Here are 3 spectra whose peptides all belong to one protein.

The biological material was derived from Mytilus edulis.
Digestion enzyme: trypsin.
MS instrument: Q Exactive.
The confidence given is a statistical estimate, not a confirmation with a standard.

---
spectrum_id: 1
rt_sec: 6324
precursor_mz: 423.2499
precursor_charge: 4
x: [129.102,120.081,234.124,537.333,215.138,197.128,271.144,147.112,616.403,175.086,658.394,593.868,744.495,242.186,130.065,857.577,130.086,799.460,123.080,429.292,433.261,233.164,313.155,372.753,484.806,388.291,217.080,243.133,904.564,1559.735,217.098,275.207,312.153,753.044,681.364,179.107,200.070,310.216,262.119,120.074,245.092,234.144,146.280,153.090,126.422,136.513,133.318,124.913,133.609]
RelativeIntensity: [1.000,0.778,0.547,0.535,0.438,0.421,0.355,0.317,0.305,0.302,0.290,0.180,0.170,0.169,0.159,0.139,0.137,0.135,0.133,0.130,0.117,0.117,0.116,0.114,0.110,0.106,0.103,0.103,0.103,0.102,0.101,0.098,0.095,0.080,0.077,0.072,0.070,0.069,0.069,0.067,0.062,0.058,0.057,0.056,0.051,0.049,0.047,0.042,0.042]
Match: NFLELSELKEVLKK - very high
Peaks accounted for: imm. F = 120.081; y1-18 = 129.102; y1-17 = 130.086; y1 = 147.112; int. LE-28 = 215.138; int. SE = 217.080; a2 = 234.124; int. LK = 242.186; int. LE = 243.133; b2-17 = 245.092; b2 = 262.119; y2 = 275.207; y6^2 = 372.753; y3 = 388.291; y7^2 = 429.292; y8-18^2 = 484.806; y9^2 = 537.333; y10^2 = 593.868; y5 = 616.403; y11^2 = 658.394; y6 = 744.495; y7 = 857.577

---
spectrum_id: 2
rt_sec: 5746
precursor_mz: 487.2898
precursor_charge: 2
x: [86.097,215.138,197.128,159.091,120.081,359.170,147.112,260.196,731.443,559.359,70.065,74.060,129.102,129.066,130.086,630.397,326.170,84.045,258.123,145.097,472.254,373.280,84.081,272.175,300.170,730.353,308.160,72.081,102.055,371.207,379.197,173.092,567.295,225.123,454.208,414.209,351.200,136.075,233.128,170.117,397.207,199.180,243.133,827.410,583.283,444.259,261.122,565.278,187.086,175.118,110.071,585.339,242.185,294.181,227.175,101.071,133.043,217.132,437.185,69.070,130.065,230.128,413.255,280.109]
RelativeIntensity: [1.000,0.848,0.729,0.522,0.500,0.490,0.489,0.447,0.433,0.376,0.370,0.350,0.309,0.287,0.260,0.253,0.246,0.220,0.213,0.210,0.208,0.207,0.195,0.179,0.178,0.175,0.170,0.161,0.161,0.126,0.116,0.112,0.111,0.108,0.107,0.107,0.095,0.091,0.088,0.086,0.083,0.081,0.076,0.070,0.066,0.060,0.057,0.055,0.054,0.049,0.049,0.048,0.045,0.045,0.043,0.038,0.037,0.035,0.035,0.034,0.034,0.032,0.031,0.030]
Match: EITAWIIK - very high
Peaks accounted for: imm. T = 74.060; imm. E-18 = 84.045; imm. K-17 = 84.081; imm. L/I = 86.097; a1 = 102.055; y1-18 = 129.102; y1-17 = 130.086; int. TA-28 = 145.097; y1 = 147.112; imm. W = 159.091; int. TA = 173.092; int. II-28 = 199.180; a2 = 215.138; b2-18 = 225.123; int. II = 227.175; int. AW-28 = 230.128; y2-18 = 242.185; b2 = 243.133; int. AW = 258.123; y2 = 260.196; int. WI-28 = 272.175; int. WI = 300.170; b3-18 = 326.170; int. TAW = 359.170; int. AWI = 371.207; y3 = 373.280; b4-18 = 397.207; int. WII = 413.255; int. ITAW = 472.254; y4 = 559.359; b5-18 = 583.283; y5 = 630.397; y6 = 731.443

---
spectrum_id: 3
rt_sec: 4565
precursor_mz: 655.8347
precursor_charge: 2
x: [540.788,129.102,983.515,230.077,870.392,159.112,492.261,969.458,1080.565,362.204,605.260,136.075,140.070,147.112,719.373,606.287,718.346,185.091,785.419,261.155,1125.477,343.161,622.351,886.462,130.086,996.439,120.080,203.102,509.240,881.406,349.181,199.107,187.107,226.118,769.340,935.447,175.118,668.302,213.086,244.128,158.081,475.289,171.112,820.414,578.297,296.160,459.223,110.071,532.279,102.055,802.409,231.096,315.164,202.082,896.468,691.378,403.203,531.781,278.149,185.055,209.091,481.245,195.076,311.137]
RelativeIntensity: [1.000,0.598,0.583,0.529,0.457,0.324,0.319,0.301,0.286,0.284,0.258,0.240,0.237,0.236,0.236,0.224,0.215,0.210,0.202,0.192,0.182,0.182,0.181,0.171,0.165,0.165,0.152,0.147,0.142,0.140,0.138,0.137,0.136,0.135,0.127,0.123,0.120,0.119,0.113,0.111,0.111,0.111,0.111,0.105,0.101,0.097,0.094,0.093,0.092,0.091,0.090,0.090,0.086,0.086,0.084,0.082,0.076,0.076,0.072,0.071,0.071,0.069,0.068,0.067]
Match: ETPPTYFITNK - very high
Peaks accounted for: a1 = 102.055; imm. F = 120.080; y1-18 = 129.102; y1-17 = 130.086; imm. Y = 136.075; y1 = 147.112; int. TP-28 = 171.112; int. TP = 199.107; a2 = 203.102; b2-18 = 213.086; b2 = 231.096; y2-17 = 244.128; y2 = 261.155; int. TPP-18 = 278.149; int. TPP = 296.160; int. YF = 311.137; y3 = 362.204; int. PPTY = 459.223; y4 = 475.289; y8^2 = 492.261; int. PTYF = 509.240; y9-18^2 = 531.781; y9-17^2 = 532.279; y9^2 = 540.788; int. PPTYF = 606.287; y5 = 622.351; int. PPTYFI = 719.373; y6 = 785.419; y7 = 886.462; y8 = 983.515; y9 = 1080.565

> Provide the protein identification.
V-type proton ATPase subunit a (MEDL_43983, A0A8S3TBN6).

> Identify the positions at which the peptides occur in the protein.
NFLELSELKEVLKK (122-135), EITAWIIK (290-297), ETPPTYFITNK (351-361).

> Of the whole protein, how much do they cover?
Of 715 residues, they cover 33 (5%).